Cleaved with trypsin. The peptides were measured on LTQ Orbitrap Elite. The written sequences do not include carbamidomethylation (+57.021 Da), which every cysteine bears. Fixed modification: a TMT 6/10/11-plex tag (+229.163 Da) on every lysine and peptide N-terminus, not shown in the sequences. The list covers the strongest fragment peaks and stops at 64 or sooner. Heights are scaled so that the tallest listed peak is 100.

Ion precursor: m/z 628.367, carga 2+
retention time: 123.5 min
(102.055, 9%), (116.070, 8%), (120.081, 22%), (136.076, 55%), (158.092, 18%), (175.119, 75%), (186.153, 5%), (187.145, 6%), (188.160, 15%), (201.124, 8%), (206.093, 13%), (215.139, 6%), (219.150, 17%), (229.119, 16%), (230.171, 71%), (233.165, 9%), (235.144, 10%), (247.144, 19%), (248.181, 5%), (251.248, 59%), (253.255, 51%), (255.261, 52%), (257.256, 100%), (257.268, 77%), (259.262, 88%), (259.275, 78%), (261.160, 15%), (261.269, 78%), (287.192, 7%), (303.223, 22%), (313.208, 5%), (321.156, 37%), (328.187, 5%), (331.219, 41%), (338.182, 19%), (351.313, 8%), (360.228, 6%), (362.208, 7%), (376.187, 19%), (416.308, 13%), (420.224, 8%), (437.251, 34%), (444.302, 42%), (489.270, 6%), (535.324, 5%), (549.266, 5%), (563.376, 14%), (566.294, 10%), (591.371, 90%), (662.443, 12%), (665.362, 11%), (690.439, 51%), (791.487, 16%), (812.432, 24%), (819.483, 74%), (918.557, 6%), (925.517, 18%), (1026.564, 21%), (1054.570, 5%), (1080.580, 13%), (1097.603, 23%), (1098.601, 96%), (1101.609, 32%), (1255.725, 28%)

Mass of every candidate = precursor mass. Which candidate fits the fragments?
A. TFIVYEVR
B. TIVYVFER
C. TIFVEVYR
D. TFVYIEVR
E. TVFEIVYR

C (TIFVEVYR). How many b and y ions does each candidate match? 7 for A, 5 for B, 13 for C, 3 for D and 7 for E.

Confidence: high
Peak identities:
mz,ion
102.055,imm E
120.081,imm F
136.076,imm Y
158.092,y1-NH3
175.119,y1
230.171,tag ion
303.223,a1
321.156,y2-NH3
328.187,internal VEV
331.219,b1
338.182,y2
360.228,internal IFV
376.187,internal FVE
416.308,a2
420.224,y3-NH3
437.251,y3
444.302,b2
489.270,internal IFVE
549.266,y4-NH3
563.376,a3
566.294,y4
591.371,b3
662.443,a4
665.362,y5
690.439,b4
791.487,a5
812.432,y6
819.483,b5
918.557,b6
925.517,y7
1255.725,precursor